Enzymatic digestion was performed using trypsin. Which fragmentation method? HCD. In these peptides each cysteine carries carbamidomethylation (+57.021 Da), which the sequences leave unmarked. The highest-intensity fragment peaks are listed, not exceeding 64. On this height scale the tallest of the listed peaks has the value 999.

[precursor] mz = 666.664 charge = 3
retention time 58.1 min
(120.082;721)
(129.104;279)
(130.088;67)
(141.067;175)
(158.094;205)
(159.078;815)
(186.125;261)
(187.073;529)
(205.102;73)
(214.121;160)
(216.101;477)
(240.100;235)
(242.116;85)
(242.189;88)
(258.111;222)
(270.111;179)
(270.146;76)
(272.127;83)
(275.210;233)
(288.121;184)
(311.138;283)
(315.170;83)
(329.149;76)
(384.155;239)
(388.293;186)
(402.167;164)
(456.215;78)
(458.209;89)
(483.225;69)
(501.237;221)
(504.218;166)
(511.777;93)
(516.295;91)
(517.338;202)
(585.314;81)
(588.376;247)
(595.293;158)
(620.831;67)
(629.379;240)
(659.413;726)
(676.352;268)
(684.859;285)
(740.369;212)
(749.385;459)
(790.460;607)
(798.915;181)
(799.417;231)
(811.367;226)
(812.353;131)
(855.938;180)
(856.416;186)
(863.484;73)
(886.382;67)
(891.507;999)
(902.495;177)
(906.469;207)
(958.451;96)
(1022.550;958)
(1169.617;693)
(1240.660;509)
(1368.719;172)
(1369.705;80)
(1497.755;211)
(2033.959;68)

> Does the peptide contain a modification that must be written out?
Yes, the peptide has deamidation on N1.

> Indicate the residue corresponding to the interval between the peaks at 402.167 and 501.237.
A gap of 99.070 fits valine (V), residue mass 99.068.

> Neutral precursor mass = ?
M = (m/z − 1.00728) × 3 = 1996.970 Da.

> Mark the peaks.
891.507: y(8)
1022.550: y(9)
159.078: a(2)
659.413: y(6)
120.082: imm(F)
1169.617: y(10)
790.460: y(7)
187.073: b(2)
1240.660: y(11)
216.101: int. TN
749.385: y(13)^2
684.859: y(12)^2
311.138: int. EQA-H2O
129.104: y(1)-H2O
676.352: y(12)-NH3^2
186.125: int. NV-CO
588.376: y(5)
384.155: b(4)-H2O
240.100: int. EQ-H2O
275.210: y(2)
799.417: y(14)^2 M+1
811.367: b(8)-H2O
258.111: int. EQ
501.237: b(5)
740.369: y(13)-H2O^2
1497.755: y(13)
906.469: y(16)^2
517.338: y(4)
388.293: y(3)
288.121: b(3)
798.915: y(14)^2
855.938: y(15)^2
270.111: b(3)-H2O
1368.719: y(12)
402.167: b(4)
214.121: int. NV
812.353: b(8)-NH3
958.451: b(9)-H2O
511.777: y(9)^2
242.189: int. IK
272.127: int. AAE
315.170: int. TNV
585.314: y(10)^2
329.149: int. EQA
483.225: b(5)-H2O
620.831: y(11)^2
130.088: y(1)-NH3

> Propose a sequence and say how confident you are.
- N(+0.98)ATNVEQAFMTMAAEIKK (confidence 99%)

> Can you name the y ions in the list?
y2, y3, y4, y5, y6, y7, y8, y9, y10, y11, y12, y13, y14, y15 and y16.

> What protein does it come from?
Ras-related protein Rab-1B (RAB1B, Q9H0U4), residues 154 to 171; it is shared, with other genes numbering 1.

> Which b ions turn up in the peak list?
b2, b3, b4 and b5.